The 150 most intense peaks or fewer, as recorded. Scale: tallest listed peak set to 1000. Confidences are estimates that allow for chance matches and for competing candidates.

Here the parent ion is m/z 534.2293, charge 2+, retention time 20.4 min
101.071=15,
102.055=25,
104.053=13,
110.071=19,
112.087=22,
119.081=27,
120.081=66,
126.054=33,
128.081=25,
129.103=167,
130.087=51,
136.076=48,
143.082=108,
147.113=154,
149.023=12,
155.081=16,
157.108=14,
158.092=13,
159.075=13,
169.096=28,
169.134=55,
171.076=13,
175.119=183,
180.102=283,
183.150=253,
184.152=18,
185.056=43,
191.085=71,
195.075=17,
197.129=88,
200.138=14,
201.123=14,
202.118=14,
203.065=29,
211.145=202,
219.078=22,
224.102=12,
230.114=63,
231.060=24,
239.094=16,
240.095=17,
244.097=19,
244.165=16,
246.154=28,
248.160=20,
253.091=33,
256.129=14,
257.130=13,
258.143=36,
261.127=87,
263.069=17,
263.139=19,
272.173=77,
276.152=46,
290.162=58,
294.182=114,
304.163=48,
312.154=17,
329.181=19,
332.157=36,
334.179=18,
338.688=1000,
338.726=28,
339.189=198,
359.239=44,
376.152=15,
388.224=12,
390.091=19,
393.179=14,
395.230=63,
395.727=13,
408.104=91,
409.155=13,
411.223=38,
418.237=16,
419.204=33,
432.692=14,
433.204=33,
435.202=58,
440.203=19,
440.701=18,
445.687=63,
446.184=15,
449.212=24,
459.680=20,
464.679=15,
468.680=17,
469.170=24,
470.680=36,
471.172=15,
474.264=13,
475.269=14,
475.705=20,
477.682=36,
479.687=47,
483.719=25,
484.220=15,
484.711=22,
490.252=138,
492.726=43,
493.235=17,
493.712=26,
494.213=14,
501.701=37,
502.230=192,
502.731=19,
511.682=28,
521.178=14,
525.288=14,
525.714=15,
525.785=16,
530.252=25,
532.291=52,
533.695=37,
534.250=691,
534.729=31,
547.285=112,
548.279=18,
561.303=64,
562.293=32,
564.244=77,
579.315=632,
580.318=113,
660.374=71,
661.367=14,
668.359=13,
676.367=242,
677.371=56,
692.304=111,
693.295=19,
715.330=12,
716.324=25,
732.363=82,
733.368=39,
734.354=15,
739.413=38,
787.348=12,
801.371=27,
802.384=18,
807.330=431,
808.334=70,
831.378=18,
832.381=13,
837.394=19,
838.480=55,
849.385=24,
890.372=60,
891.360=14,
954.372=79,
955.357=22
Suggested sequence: LM(ox)DQEMER
Est. probability: 99%
Modified residues: oxidation on M2
Error: +1.6 ppm
Matched intensity: 19%
Assigned peaks:
y1+ +R: 175.119
y2+ +E: 304.163
y3+ +M: 435.202
y4+ +E: 564.244
y5+ +Q: 692.304
y6+ +D: 807.330
y7+ +M(ox): 954.372
y7++: 477.682
b2+ +LM(ox): 261.127
b3+ +D: 376.152
y1-H2O+: 157.108
y1-NH3+: 158.092
y7-CH4SO+: 890.372
y7-CH4SO++: 445.687
y7-H2O++: 468.680
y7-NH3++: 469.170
b2-CH4SO+: 197.129
b3-CH4SO+: 312.154
p-CH4SO++: 502.230
p-NH3++: 525.714
immonium Q: 101.071
immonium E: 102.055
immonium M: 104.053
immonium R-NH3: 112.087
p-CH4SO++ iso1: 502.731
y6+ iso1: 808.334

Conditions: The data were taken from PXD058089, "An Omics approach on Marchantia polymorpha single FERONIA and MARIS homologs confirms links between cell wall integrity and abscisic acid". In terms of species, the sample is from Marchantia polymorpha. Digestion was done with trypsin. Instrument: Q Exactive Plus; fragmentation: HCD.